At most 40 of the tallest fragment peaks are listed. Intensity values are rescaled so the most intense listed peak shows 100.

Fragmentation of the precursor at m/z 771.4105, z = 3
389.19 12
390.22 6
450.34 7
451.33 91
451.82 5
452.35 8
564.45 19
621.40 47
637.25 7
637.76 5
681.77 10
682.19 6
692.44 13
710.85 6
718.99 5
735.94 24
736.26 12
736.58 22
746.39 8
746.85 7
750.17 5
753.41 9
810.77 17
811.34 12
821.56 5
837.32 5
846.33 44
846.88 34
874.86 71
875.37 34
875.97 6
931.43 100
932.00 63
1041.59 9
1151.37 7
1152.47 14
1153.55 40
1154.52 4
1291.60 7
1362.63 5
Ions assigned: 451.33: y1 +K(tmtpro); 564.45: y2 +I; 621.40: y3 +G; 692.44: y4 +A; 821.56: y5 +E; 1041.59: b6; 1291.60: b8 +SY; 1362.63: b9 +A; 681.77: b9^2; 746.39: b10^2 +E; 810.77: b11^2 +E; 846.33: b12^2 +A; 874.86: b13^2 +G; 931.43: b14^2 +I; 637.25: b8-H2O^2; 837.32: b12-H2O^2
Interpretation: (tmtpro)-TELYETSYAEEAGIK(tmtpro)
Confidence in the match: fair
Next best: (tmtpro)-TEIYETSYAEEAGIK(tmtpro) - speculative
Precursor neutral mass: 2311.210 Da

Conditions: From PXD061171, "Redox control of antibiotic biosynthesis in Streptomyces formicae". The sample under study is from Streptomyces formicae. Experimental condition: material: whole-cell biomass; medium: SFM agar; time: 5 days growth. Protein cleavage by trypsin. Fragmentation: CID; instrument: Orbitrap Eclipse. Fragment masses are of low resolution, good to about 0.5 m/z.